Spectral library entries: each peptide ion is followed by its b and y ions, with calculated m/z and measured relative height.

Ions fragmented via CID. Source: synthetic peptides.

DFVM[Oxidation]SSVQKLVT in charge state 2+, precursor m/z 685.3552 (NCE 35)
219.1339: I = 1 y2
263.1026: I = 1 b2
519.7499: I = 5 b9^2+
554.3076: I = 3 y10^2+
576.2919: I = 40 b10^2+
625.8261: I = 100 b11^2+
627.8417: I = 1 y11^2+
910.3975: I = 1 b8
1038.4924: I = 2 b9
1151.5765: I = 13 b10
1250.6449: I = 2 b11

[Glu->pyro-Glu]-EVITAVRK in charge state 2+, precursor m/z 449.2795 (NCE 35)
147.1128: I = 3 y1
211.1077: I = 1 b2
237.1634: I = 1 y4^2+
287.6872: I = 41 y5^2+
303.2139: I = 24 y2
324.1918: I = 11 b3
344.2292: I = 36 y6^2+
393.7634: I = 1 y7^2+
402.2823: I = 44 y3
425.2395: I = 26 b4
473.3195: I = 73 y4
496.2766: I = 6 b5
574.3671: I = 100 y5
595.3450: I = 1 b6
687.4512: I = 5 y6
751.4461: I = 13 b7

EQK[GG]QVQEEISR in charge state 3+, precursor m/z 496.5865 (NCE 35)
175.1190: I = 5 y1
188.1212: I = 3 y3^2+
252.6425: I = 3 y4^2+
258.1085: I = 6 b2
262.1510: I = 27 y2
317.1638: I = 10 y5^2+
364.1903: I = 15 b5^2+
375.2350: I = 39 y3
381.1931: I = 45 y6^2+
428.2196: I = 10 b6^2+
430.7273: I = 40 y7^2+
504.2776: I = 36 y4
557.2622: I = 5 b8^2+
613.8042: I = 3 b9^2+
615.8255: I = 25 y9^2+
628.3049: I = 1 b4
633.3203: I = 100 y5
657.3203: I = 1 b10^2+
679.8548: I = 1 y10^2+
727.3734: I = 5 b5
761.3788: I = 37 y6
855.4319: I = 2 b6
860.4472: I = 6 y7

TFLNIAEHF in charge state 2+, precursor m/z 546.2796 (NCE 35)
166.0863: I = 1 y1
249.1234: I = 44 b2
303.1452: I = 7 y2
362.2074: I = 14 b3
422.2216: I = 7 y7^2+
432.1878: I = 9 y3
463.7402: I = 15 b8^2+
476.2504: I = 9 b4
495.7558: I = 5 y8^2+
503.2249: I = 55 y4
589.3344: I = 18 b5
616.3090: I = 15 y5
660.3715: I = 4 b6
730.3519: I = 46 y6
789.4141: I = 2 b7
843.4359: I = 100 y7
926.4730: I = 5 b8

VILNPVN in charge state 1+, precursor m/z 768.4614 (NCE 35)
326.2438: I = 2 b3
329.1819: I = 100 y3
440.2867: I = 37 b4
443.2249: I = 42 y4
537.3395: I = 11 b5
556.3090: I = 34 y5
636.4079: I = 70 b6

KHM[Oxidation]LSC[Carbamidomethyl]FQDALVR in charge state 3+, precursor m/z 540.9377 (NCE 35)
175.1190: I = 6 y1
266.1612: I = 5 b2
274.1874: I = 10 y2
307.1600: I = 3 b5^2+
351.2007: I = 5 y6^2+
387.2714: I = 34 y3
413.1966: I = 8 b3
424.7349: I = 11 y7^2+
458.3085: I = 35 y4
460.7095: I = 26 b7^2+
504.7502: I = 10 y8^2+
524.7388: I = 81 b8^2+
526.2806: I = 24 b4
548.2662: I = 3 y9^2+
573.3355: I = 100 y5
582.2523: I = 23 b9^2+
604.8082: I = 8 y10^2+
613.3126: I = 7 b5
617.7708: I = 14 b10^2+
674.3129: I = 18 b11^2+
678.3259: I = 10 y11^2+
701.3940: I = 44 y6
723.8470: I = 8 b12^2+
746.8554: I = 4 y12^2+
773.3433: I = 11 b6
848.4625: I = 14 y7
920.4117: I = 8 b7
1008.4931: I = 3 y8

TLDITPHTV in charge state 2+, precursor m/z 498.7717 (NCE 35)
215.1390: I = 31 b2
330.1660: I = 23 b3
356.1928: I = 5 y3
440.2322: I = 11 b8^2+
443.2500: I = 15 b4
448.2478: I = 2 y8^2+
453.2456: I = 19 y4
544.2977: I = 8 b5
554.2933: I = 36 y5
667.3774: I = 16 y6
782.4043: I = 100 y7
879.4570: I = 2 b8

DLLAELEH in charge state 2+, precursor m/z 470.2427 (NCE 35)
156.0768: I = 2 y1
229.1183: I = 50 b2
285.1194: I = 3 y2
342.2024: I = 43 b3
356.1872: I = 16 y6^2+
398.2034: I = 9 y3
412.7292: I = 1 y7^2+
413.2395: I = 18 b4
527.2460: I = 30 y4
542.2820: I = 6 b5
598.2831: I = 100 y5
655.3661: I = 3 b6
711.3672: I = 88 y6
784.4087: I = 1 b7

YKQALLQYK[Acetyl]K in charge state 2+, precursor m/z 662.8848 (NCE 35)
292.1656: I = 31 b2
317.2183: I = 12 y2
420.2242: I = 26 b3
480.2816: I = 29 y3
491.2613: I = 12 b4
517.3057: I = 3 y8^2+
581.3531: I = 19 y9^2+
589.8320: I = 2 b9^2+
604.3453: I = 32 b5
608.3402: I = 40 y4
717.4294: I = 29 b6
721.4243: I = 62 y5
834.5084: I = 40 y6
845.4880: I = 16 b7
905.5455: I = 76 y7
1008.5513: I = 12 b8
1033.6040: I = 100 y8
1161.6990: I = 2 y9
1178.6569: I = 30 b9

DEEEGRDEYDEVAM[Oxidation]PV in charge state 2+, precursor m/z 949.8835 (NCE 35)
362.1744: I = 8 y3
433.2115: I = 5 y4
532.2800: I = 4 y5
562.2123: I = 4 b9^2+
661.3225: I = 3 y6
670.2953: I = 1 y11^2+
684.2471: I = 3 b11^2+
716.2845: I = 5 b6
733.7813: I = 4 b12^2+
763.3274: I = 2 y13^2+
769.2999: I = 17 b13^2+
776.3495: I = 5 y7
827.8487: I = 2 y14^2+
831.3115: I = 3 b7
842.8176: I = 82 b14^2+
891.3440: I = 6 b15^2+
892.3700: I = 11 y15^2+
939.4128: I = 3 y8
960.3541: I = 4 b8
1123.4175: I = 12 b9
1238.4443: I = 9 b10
1367.4869: I = 17 b11
1396.6050: I = 1 y12
1466.5554: I = 34 b12
1537.5925: I = 23 b13
1684.6279: I = 100 b14

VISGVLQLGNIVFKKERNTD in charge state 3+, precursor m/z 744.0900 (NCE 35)
357.2133: I = 1 b4
456.2816: I = 3 b5
519.2723: I = 2 y8^2+
569.3657: I = 3 b6
625.3486: I = 2 y10^2+
634.2791: I = 2 y5
682.3701: I = 3 y11^2+
697.4243: I = 2 b7
710.8808: I = 10 y12^2+
734.9479: I = 1 b14^2+
767.4229: I = 18 y13^2+
810.5084: I = 2 b8
831.4521: I = 18 y14^2+
887.9941: I = 43 y15^2+
890.4690: I = 1 y7
937.5283: I = 6 y16^2+
966.0391: I = 14 y17^2+
981.5728: I = 2 b10
1009.5551: I = 100 y18^2+
1066.0972: I = 2 y19^2+

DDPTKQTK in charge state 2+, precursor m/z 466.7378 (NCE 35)
147.1128: I = 1 y1
231.0612: I = 3 b2
248.1605: I = 2 y2
343.1612: I = 18 b6^2+
351.7109: I = 100 y6^2+
376.2191: I = 2 y3
409.2243: I = 26 y7^2+
429.1616: I = 2 b4
504.3140: I = 3 y4
605.3617: I = 5 y5
685.3151: I = 2 b6
702.4145: I = 10 y6
786.3629: I = 2 b7